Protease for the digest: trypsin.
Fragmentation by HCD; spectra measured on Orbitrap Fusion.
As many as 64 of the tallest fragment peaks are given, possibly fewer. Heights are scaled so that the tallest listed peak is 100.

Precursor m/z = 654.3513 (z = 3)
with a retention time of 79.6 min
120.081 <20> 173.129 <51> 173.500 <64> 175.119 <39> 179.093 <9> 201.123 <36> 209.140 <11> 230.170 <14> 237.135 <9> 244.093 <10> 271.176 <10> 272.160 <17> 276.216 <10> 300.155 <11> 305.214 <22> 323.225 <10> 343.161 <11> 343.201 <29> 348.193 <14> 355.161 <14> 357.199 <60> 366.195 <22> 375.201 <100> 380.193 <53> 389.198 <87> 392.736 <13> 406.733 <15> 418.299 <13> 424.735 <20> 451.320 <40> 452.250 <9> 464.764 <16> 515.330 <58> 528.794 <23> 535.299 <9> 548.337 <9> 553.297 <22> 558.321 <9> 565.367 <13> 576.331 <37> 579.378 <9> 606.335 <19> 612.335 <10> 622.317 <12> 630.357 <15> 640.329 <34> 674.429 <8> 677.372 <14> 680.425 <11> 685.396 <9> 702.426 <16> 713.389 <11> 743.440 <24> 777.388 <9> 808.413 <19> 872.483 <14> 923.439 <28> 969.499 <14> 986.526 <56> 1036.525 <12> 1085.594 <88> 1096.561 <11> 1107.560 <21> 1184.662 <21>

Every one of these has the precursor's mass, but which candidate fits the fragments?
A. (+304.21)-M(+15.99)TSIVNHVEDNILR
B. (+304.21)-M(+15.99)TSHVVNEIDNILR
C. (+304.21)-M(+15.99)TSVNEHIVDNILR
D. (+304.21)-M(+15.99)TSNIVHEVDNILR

It's B: (+304.21)-M(+15.99)TSHVVNEIDNILR. In terms of matched b and y ions, the counts are 6 for A, 13 for B, 6 for C and 6 for D.

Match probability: 99%
Fragment matches: 175.119: y1 | 271.176: y2-NH3 | 305.214: cleaved tag | 343.161: int(VNE) | 380.193: b4-H2O^2 | 389.198: b4^2 | 452.250: b1 | 515.330: y4 | 553.297: b2 | 576.331: b3-CH4SO | 612.335: a3 | 622.317: b3-H2O | 630.357: y5 | 640.329: b3 | 713.389: b4-CH4SO | 743.440: y6 | 777.388: b4 | 872.483: y7 | 969.499: y8-NH3 | 986.526: y8 | 1085.594: y9 | 1184.662: y10